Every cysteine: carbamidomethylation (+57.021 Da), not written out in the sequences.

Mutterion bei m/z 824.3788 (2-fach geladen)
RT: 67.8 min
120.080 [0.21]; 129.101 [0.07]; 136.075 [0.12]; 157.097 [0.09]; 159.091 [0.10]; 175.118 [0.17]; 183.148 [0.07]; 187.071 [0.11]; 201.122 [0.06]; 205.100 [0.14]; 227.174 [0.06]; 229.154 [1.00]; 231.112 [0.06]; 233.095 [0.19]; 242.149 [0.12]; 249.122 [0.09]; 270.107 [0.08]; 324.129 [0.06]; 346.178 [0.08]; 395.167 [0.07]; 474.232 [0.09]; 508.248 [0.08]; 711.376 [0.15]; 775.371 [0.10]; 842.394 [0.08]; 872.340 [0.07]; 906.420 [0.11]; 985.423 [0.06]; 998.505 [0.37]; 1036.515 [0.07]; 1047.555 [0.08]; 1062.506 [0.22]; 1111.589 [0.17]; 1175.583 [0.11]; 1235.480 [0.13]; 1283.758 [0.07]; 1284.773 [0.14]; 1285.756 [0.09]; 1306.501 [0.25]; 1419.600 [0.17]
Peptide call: GETFSCMVGHEALPL (80%)
Identified fragments: 120.080 imm(F), 187.071 b(2), 229.154 y(2), 270.107 b(3)-H2O, 324.129 internal-GHE, 395.167 internal-GHEA, 1235.480 b(11), 1419.600 b(13)

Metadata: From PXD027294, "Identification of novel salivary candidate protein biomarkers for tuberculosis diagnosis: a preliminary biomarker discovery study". The material is from Homo sapiens. Experimental condition: material: saliva. Digestion enzyme: trypsin. The peptide ions were fragmented by HCD; the mass spectrometer was Q Exactive.